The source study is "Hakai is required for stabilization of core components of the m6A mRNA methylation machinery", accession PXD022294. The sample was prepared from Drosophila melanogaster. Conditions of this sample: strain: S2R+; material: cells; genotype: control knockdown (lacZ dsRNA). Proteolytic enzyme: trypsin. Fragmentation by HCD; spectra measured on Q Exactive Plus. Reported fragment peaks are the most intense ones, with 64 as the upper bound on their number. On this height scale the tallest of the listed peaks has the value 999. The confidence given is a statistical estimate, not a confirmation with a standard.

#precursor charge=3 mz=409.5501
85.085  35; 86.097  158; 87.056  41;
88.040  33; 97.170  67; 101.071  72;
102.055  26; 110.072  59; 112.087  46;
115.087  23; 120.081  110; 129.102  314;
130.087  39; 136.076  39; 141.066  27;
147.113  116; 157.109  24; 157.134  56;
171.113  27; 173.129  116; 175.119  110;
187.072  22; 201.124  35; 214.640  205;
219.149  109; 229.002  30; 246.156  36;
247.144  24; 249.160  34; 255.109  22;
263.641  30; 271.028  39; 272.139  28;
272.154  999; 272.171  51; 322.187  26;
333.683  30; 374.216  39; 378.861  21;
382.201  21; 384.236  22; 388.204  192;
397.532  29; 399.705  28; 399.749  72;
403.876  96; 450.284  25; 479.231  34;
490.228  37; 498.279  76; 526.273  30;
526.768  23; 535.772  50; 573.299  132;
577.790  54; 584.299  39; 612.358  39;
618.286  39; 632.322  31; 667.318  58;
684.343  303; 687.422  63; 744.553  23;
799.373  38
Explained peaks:
mz,ion
86.097,imm(L/I)
87.056,imm(N)
88.040,imm(D)
112.087,imm(R-NH3)
157.109,y1-H2O
171.113,internal-IG
175.119,y1
187.072,internal-AD
214.640,y3++
263.641,y4-NH3++
272.154,y4++
272.171,y2
384.236,b4
403.876,p-NH3+++
479.231,y9++
498.279,b5
526.273,y4-NH3
526.768,b10++
535.772,y10++
667.318,b7-NH3
684.343,b7
799.373,b8
Proposed peptide: RIGGNADDRPR
Match confidence: 99%
Mods: none | Mass error: +0.7 ppm | Cleavages seen: 8 of 10 | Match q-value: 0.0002 | Observed mass: 1225.628 Da | Order taken from the database: A6-D7